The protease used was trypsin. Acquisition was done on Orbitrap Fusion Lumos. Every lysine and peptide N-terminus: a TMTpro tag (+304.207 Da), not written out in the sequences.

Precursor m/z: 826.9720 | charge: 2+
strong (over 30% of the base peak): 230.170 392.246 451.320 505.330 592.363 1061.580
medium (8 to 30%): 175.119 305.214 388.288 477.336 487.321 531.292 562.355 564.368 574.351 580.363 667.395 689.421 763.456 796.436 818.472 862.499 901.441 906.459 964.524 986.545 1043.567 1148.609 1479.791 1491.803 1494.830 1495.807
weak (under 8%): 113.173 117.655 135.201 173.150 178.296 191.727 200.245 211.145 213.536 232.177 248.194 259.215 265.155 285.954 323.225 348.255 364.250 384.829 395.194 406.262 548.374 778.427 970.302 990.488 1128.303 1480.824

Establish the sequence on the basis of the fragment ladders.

A neutral mass of 1651.929 Da follows from the precursor at m/z 826.9720 with charge 2+.

y series, reading in from the C-terminus, initial value water plus a proton (19.018):
y1 451.320: +432.302 = K(+304.21)
y2 580.363: +129.043 = E
y3 667.395: +87.032 = S
y4 796.436: +129.041 = E
y6 964.524: +168.088 = tentatively A + P, order unknown
y7 1061.580: +97.056 = P
y8 1148.609: +87.029 = S
Delta (MH+ - last y): 504.33 = tentatively L/I + S, or T + V, after taking off the terminal +304.21, order unknown

Reading the b ions from the N-terminus, with a proton (1.007) as the start:
b1 392.246: +391.239 = S with the terminal +304.21
b2 505.330: +113.084 = L/I
b3 592.363: +87.033 = S
b4 689.421: +97.058 = P
b(n) 986.545: +297.124 = a stretch of undetermined residues
Whole peptide (MH+, less water) minus the last b ion: 648.38 = a stretch of undetermined residues

These singly charged ions give only part of the sequence: SLSP{168.088}ESEK. Each L may be isoleucine.

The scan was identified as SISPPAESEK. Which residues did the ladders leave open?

168.088 = PA (calculated 168.090)
Whole peptide: calculated 1651.928 Da, measured 1651.929.

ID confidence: 99%
Fragment assignments: y7 at 1061.580, b3 at 592.363, b2 at 505.330, b1 at 392.246, y1 at 451.320, y8 at 1148.609, cleaved tag at 305.214, y3 at 667.395, y6 at 964.524, a2 at 477.336, y7²⁺ at 531.292, b7 at 986.545, b2-H2O at 487.321, b3-H2O at 574.351, y7-H2O at 1043.567, y2 at 580.363, y4 at 796.436, b4 at 689.421, a3 at 564.368, y2-H2O at 562.355, a1 at 364.250, y4-H2O at 778.427, internal PPAE at 395.194